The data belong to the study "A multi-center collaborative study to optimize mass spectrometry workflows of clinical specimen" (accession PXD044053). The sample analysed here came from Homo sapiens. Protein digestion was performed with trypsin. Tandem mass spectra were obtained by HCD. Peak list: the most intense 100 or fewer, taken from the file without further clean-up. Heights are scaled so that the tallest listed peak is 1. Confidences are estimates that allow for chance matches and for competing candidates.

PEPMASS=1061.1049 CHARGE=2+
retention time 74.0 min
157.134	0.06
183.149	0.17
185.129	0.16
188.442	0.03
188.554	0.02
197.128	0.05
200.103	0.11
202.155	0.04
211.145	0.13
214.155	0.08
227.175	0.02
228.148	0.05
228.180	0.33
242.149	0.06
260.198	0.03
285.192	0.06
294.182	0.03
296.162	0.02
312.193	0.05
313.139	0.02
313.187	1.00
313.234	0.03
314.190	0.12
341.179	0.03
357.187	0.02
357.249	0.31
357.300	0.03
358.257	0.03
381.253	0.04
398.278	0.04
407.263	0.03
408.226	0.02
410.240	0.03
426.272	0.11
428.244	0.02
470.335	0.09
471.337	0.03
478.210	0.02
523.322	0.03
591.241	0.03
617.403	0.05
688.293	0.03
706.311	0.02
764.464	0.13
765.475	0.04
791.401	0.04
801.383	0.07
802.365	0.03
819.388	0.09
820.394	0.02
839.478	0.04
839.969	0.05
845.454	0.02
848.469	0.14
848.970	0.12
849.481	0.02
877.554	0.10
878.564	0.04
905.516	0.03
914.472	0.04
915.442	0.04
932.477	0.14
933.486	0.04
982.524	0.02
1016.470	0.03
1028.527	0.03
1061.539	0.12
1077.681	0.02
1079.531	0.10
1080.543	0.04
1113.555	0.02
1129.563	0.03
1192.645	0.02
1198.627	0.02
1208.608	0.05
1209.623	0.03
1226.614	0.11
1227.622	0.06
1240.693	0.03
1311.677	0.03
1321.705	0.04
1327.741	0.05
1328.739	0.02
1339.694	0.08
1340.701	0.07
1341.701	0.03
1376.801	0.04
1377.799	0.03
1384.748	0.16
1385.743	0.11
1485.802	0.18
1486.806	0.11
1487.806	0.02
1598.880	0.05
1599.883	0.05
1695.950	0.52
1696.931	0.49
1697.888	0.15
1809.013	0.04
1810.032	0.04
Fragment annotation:
260.198 → y2
357.249 → y3
470.335 → y4
617.403 → y5
764.464 → y6
877.554 → y7
1077.681 → y9
1240.693 → y10
1327.741 → y11
1384.748 → y12
1485.802 → y13
1598.880 → y14
1695.950 → y15
848.469 → y15^2+
1809.013 → y16
185.129 → b2
313.187 → b3
426.272 → b4
523.322 → b5
839.478 → y15-H2O^2+
839.969 → y15-NH3^2+
296.162 → b3-NH3
1113.555 → b11-H2O
157.134 → a2
285.192 → a3
398.278 → a4
183.149 → internal-LP-CO
200.103 → internal-AQ
211.145 → internal-LP
214.155 → internal-QL-CO
227.175 → internal-II
242.149 → internal-QL
294.182 → internal-PLT-H2O
312.193 → internal-PLT
408.226 → internal-IFF
410.240 → internal-AQLP
314.190 → b3 isotope
471.337 → y4 isotope
848.970 → y15^2+ isotope
878.564 → y7 isotope
1328.739 → y11 isotope
1385.743 → y12 isotope
1486.806 → y13 isotope
1487.806 → y13 2nd isotope
1599.883 → y14 isotope
Peptide candidates:
1. IAQLPLTGSM(+31.99)SIIFFLPLK (confidence 90%)
PTMs: dioxidation on M10 | Elemental formula: C101H165N21O26S | Precursor mass error: -0.1 ppm | Explained intensity: 61% | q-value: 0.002 | Source protein: Pigment epithelium-derived factor (SERPINF1, P36955) | Order taken from the database: I1-A2, S11-I12, L18-K19